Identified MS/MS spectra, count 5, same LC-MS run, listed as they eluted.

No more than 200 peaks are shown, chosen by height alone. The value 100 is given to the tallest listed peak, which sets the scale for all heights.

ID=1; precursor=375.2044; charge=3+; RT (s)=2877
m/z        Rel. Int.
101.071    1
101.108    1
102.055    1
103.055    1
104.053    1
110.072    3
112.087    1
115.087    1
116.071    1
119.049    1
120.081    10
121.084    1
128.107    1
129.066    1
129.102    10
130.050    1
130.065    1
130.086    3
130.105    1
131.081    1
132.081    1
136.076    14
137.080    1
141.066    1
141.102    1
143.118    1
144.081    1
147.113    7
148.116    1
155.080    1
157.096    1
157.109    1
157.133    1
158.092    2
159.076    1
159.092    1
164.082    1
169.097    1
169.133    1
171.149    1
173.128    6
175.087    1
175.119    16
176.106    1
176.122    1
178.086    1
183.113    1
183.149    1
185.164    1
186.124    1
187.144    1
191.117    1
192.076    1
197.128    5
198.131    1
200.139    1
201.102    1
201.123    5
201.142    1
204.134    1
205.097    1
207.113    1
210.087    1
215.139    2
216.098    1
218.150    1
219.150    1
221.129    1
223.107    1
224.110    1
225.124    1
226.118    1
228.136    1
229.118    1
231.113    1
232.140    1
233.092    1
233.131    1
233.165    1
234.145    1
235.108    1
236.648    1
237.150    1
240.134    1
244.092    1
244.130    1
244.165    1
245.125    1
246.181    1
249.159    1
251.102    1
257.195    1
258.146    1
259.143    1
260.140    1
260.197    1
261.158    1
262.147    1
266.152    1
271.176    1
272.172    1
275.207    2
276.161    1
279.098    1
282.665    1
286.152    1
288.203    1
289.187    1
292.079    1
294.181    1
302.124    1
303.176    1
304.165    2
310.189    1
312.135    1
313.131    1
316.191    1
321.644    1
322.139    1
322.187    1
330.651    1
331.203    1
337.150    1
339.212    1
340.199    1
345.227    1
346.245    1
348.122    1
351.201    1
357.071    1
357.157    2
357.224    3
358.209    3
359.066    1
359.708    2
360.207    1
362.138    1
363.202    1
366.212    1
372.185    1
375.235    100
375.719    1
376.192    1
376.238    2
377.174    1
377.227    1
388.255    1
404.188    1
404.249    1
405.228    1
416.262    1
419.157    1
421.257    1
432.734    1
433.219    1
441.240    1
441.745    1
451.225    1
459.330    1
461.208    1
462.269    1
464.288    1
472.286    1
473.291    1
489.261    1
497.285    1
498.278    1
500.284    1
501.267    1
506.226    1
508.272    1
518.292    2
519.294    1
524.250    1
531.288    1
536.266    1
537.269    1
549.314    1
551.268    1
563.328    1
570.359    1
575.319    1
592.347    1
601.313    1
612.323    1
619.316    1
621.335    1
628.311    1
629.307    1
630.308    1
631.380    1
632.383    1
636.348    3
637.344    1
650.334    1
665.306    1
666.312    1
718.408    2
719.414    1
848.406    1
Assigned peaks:
147.113	y(1) +K
275.207	y(2) +K
404.249	y(3) +E
518.292	y(4) +N
631.380	y(5) +L
316.191	y(5)²⁺
718.408	y(6) +S
359.708	y(6)²⁺
441.240	y(7)²⁺ +Y
129.102	y(1)-H2O
130.086	y(1)-NH3
257.195	y(2)-H2O
500.284	y(4)-H2O
501.267	y(4)-NH3
225.124	b(2)-H2O
102.055	a(1)
215.139	a(2)
372.185	internal NEK
101.108	imm K
136.076	imm Y
137.080	imm Y M+1
148.116	y(1) M+1
360.207	y(6)²⁺ M+1
441.745	y(7)²⁺ M+1
519.294	y(4) M+1
632.383	y(5) M+1
719.414	y(6) M+1
Top hit: ELYSLNEKK (confidence 99%)
Mods: none | Precursor error: -0.6 ppm | Share of listed intensity explained: 18% | Observed mass: 1122.591 Da | Order not shown by the fragments: E1-L2

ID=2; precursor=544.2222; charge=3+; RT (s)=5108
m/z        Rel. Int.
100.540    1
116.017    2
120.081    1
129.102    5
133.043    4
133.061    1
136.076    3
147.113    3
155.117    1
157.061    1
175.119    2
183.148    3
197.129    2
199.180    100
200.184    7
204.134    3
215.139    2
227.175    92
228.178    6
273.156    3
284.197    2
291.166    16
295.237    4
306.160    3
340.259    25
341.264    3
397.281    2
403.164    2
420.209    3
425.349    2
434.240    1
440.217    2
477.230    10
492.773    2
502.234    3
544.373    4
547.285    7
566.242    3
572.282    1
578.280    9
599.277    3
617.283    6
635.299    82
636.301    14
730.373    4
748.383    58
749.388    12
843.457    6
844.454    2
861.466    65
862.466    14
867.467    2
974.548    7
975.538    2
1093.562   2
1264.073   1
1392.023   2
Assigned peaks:
175.119	y(1) +R
306.160	y(2) +M
566.242	y(4) +ME
403.164	b(3) +C(cam)IE
502.234	b(4) +V
133.043	a(1)
Top hit: C(cam)IEVC(cam)C(cam)GSVMEMR (confidence 90%)
Mods: carbamidomethylation on C1, carbamidomethylation on C5 and carbamidomethylation on C6 | Precursor error: +0.4 ppm | Share of listed intensity explained: 3% | Observed mass: 1629.645 Da | Order not shown by the fragments: C1-E3, C5-V9, M10-E11

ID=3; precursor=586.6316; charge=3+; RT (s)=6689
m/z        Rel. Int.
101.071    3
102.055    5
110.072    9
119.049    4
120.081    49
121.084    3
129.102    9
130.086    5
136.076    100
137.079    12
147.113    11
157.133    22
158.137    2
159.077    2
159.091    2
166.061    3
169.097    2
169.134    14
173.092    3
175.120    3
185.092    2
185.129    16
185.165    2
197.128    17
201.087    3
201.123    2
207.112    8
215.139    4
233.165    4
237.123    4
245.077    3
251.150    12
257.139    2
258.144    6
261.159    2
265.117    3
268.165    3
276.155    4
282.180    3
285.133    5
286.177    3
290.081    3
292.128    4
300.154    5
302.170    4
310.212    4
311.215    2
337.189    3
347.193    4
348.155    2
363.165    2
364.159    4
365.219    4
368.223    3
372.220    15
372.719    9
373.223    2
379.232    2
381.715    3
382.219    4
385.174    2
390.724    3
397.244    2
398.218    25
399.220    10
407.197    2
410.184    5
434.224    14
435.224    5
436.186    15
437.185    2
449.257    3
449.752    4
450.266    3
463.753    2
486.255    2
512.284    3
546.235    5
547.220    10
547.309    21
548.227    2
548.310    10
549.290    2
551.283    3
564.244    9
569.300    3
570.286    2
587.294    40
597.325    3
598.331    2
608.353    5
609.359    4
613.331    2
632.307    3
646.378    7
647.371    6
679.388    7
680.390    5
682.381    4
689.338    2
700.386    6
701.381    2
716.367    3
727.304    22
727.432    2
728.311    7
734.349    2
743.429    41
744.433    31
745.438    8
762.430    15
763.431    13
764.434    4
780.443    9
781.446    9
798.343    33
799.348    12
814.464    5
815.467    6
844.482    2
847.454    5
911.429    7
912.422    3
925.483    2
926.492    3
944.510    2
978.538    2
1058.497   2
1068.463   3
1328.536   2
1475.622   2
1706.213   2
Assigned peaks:
147.113	y(1) +K
276.155	y(2) +E
436.186	y(3) +C(cam)
564.244	y(4) +Q
727.304	y(5) +Y
364.159	y(5)²⁺
798.343	y(6) +A
911.429	y(7) +L
1058.497	y(8) +F
185.129	b(2) +LA
700.386	b(7)
847.454	b(8) +F
129.102	y(1)-H2O
130.086	y(1)-NH3
258.144	y(2)-H2O
546.235	y(4)-H2O
547.220	y(4)-NH3
682.381	b(7)-H2O
157.133	a(2)
173.092	internal TA
197.128	internal LT-H2O
201.087	internal AE
215.139	internal LT
233.165	internal FL-CO
261.159	internal FL
268.165	internal ALT-H2O
286.177	internal ALT
290.081	internal C(cam)E
292.128	internal YQ
348.155	internal AEF
363.165	internal AYQ
101.071	imm Q
102.055	imm E
120.081	imm F
136.076	imm Y
121.084	imm F M+1
137.079	imm Y M+1
158.137	a(2) M+1
548.227	y(4)-NH3 M+1
728.311	y(5) M+1
799.348	y(6) M+1
Top hit: LALTTAEFLAYQC(cam)EK (confidence 98%)
Mods: carbamidomethylation on C13 | Precursor error: +1.4 ppm | Share of listed intensity explained: 45% | Observed mass: 1756.873 Da | Order not shown by the fragments: L1-A2, L3-E7
Likely co-fragmented peptide: IHFPLATYAPVISAEK/3 at m/z 586.33, with b(2) 251.150, y(3) 347.193, b(3) 398.218, y(4) 434.224, y(5) 547.309, b(5) 608.353, y(6) 646.378, b(6) 679.388, y(7) 743.429, b(7) 780.443, y(8) 814.464

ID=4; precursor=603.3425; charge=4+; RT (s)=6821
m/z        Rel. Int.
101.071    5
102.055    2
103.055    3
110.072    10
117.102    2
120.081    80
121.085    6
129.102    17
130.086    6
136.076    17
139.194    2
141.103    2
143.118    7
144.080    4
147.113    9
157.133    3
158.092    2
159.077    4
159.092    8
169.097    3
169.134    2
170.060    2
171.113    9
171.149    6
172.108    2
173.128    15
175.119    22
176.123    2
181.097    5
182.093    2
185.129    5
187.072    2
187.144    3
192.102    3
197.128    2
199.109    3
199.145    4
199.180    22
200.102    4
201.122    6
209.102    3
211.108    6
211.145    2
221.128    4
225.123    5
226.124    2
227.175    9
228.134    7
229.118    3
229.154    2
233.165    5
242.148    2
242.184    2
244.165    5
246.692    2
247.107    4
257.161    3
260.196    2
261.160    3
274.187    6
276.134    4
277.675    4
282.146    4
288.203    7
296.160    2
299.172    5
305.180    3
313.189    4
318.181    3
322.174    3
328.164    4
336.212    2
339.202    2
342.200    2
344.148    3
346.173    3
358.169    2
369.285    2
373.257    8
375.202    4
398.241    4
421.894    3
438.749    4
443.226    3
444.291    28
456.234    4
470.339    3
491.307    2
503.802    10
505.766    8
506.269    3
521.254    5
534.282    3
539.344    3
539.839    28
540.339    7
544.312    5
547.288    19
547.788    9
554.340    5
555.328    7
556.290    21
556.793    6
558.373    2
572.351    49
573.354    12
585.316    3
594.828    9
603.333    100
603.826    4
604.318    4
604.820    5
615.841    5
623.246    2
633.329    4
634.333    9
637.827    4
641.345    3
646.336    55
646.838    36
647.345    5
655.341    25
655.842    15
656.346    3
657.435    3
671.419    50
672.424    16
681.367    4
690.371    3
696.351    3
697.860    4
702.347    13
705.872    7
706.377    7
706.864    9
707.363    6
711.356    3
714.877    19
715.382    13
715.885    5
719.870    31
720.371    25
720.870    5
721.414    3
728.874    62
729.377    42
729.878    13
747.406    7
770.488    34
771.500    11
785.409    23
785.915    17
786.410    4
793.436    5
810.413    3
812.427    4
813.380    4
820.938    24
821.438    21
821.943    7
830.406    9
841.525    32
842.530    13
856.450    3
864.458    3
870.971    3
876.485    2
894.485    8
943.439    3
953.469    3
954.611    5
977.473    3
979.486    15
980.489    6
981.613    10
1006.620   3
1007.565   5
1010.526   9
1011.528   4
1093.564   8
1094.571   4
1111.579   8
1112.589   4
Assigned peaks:
175.119	y(1) +R
274.187	y(2) +V
373.257	y(3) +V
444.291	y(4) +A
572.351	y(5) +Q
671.419	y(6) +V
336.212	y(6)²⁺
770.488	y(7) +V
841.525	y(8) +A
954.611	y(9) +I
544.312	b(4)
681.367	b(5) +H
456.234	b(7)²⁺ +TE
1010.526	b(8) +V
505.766	b(8)²⁺
1111.579	b(9) +T
556.290	b(9)²⁺
655.341	b(11)²⁺ +PT
728.874	b(12)²⁺ +F
785.409	b(13)²⁺ +I
820.938	b(14)²⁺ +A
158.092	y(1)-NH3
257.161	y(2)-NH3
555.328	y(5)-NH3
1093.564	b(9)-H2O
547.288	b(9)-H2O²⁺
646.336	b(11)-H2O²⁺
719.870	b(12)-H2O²⁺
812.427	b(14)-NH3²⁺
143.118	internal AV-CO
157.133	internal IA-CO
171.113	internal AV
171.149	internal VV-CO
172.108	internal QA-CO
173.128	internal VT-CO
181.097	internal TP-H2O
185.129	internal IA
199.109	internal TP
199.145	internal VV
200.102	internal QA
201.122	internal VT
211.108	internal EV-H2O
228.134	internal VQ
229.118	internal EV
233.165	internal FI-CO
261.160	internal FI
299.172	internal VQA
328.164	internal PTF-H2O
346.173	internal PTF
398.241	internal AVVQ
101.071	imm Q
102.055	imm E
110.072	imm H
120.081	imm F
121.085	imm F M+1
176.123	y(1) M+1
506.269	b(8)²⁺ M+1
547.788	b(9)-H2O²⁺ M+1
556.793	b(9)²⁺ M+1
573.354	y(5) M+1
646.838	b(11)-H2O²⁺ M+1
647.345	b(11)-H2O²⁺ M+2
655.842	b(11)²⁺ M+1
656.346	b(11)²⁺ M+2
672.424	y(6) M+1
720.371	b(12)-H2O²⁺ M+1
720.870	b(12)-H2O²⁺ M+2
729.377	b(12)²⁺ M+1
729.878	b(12)²⁺ M+2
785.915	b(13)²⁺ M+1
786.410	b(13)²⁺ M+2
821.438	b(14)²⁺ M+1
821.943	b(14)²⁺ M+2
842.530	y(8) M+1
1011.528	b(8) M+1
1094.571	b(9)-H2O M+1
1112.589	b(9) M+1
Top hit: IRHHHTEVTPTFIAVVQAVVR (confidence 99%)
Mods: none | Precursor error: +0.6 ppm | Share of listed intensity explained: 62% | Observed mass: 2409.341 Da | Order not shown by the fragments: I1-H4, T6-E7, P10-T11

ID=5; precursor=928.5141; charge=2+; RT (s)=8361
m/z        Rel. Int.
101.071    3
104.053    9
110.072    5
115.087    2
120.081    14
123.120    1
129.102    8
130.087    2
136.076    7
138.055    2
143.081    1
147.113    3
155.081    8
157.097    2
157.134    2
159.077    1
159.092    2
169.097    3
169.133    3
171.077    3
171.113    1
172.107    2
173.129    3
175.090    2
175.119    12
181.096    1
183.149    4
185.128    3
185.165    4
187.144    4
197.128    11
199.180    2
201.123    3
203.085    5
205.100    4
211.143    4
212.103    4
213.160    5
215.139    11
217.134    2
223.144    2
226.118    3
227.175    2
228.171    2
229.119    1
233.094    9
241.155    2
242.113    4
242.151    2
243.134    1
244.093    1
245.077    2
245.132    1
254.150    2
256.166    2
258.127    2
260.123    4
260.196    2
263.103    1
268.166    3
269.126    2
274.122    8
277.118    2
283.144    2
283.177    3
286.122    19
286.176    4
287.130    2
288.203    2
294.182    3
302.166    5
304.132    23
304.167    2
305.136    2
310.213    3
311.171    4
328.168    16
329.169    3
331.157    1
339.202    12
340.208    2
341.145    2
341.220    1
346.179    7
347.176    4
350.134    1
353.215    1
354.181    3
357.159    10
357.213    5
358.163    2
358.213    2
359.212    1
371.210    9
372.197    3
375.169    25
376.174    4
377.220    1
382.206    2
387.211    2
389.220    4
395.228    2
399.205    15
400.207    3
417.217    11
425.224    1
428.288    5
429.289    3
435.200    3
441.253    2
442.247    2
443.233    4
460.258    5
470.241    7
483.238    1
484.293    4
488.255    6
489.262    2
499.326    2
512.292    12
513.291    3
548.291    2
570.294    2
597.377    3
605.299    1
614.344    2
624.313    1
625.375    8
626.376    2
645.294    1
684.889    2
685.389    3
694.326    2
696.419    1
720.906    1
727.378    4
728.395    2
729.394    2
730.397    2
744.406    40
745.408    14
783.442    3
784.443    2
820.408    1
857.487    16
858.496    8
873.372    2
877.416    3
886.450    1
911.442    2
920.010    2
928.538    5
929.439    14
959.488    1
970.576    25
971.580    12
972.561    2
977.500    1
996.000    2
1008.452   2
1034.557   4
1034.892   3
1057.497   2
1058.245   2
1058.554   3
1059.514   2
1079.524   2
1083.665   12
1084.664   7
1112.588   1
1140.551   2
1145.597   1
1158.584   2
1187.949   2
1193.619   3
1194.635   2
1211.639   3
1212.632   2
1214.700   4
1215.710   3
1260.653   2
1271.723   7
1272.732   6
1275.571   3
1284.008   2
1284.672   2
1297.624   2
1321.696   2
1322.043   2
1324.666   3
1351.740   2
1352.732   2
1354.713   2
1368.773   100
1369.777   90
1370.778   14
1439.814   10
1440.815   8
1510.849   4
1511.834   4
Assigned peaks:
175.119	y(1) +R
435.200	y(3) +ME
548.291	y(4) +I
744.406	y(6) +PV
857.487	y(7) +L
970.576	y(8) +L
1083.665	y(9) +I
1214.700	y(10) +M
1271.723	y(11) +G
1368.773	y(12) +P
684.889	y(12)²⁺
1439.814	y(13) +A
1510.849	y(14) +A
215.139	b(2) +IT
346.179	b(3) +M
417.217	b(4) +A
488.255	b(5) +A
886.450	b(9)
727.378	y(6)-NH3
1351.740	y(12)-NH3
197.128	b(2)-H2O
328.168	b(3)-H2O
399.205	b(4)-H2O
470.241	b(5)-H2O
624.313	b(7)-H2O
187.144	a(2)
389.220	a(4)
460.258	a(5)
920.010	precursor-NH3²⁺
115.087	internal AA-CO
143.081	internal AA
155.081	internal PG
169.097	internal AP
175.090	internal MA-CO
183.149	internal LP-CO
185.165	internal VI-CO
199.180	internal IL-CO
203.085	internal MA
205.100	internal TM-CO
211.143	internal LP
213.160	internal VI
226.118	internal APG
227.175	internal IL
233.094	internal TM
245.132	internal MI
274.122	internal MAA
286.122	internal PGM
304.132	internal TMA
310.213	internal LPV
357.159	internal APGM
358.213	internal MIL
375.169	internal TMAA
441.253	internal PVIM
512.292	internal PGMIL
570.294	internal PVIME
625.375	internal PGMILL
104.053	imm M
305.136	internal TMA M+1
329.169	b(3)-H2O M+1
358.163	internal APGM M+1
376.174	internal TMAA M+1
400.207	b(4)-H2O M+1
489.262	b(5) M+1
513.291	internal PGMIL M+1
626.376	internal PGMILL M+1
745.408	y(6) M+1
858.496	y(7) M+1
971.580	y(8) M+1
1084.664	y(9) M+1
1215.710	y(10) M+1
1272.732	y(11) M+1
1369.777	y(12) M+1
1370.778	y(12) M+2
1440.815	y(13) M+1
Top hit: ITMAAPGMILLPVIMER (confidence 99%)
Mods: none | Precursor error: +0.2 ppm | Share of listed intensity explained: 68% | Observed mass: 1855.014 Da | Order not shown by the fragments: I1-T2, P12-V13, M15-E16

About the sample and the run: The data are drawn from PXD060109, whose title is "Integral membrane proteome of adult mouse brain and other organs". The sample is from Mus musculus. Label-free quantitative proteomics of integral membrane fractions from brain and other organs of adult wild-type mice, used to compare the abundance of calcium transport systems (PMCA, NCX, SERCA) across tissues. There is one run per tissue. Conditions of this sample: genotype: wild type; material: kidney; extract: integral membrane fraction (carbonate-extracted); time: adult. Cleavage enzyme: trypsin.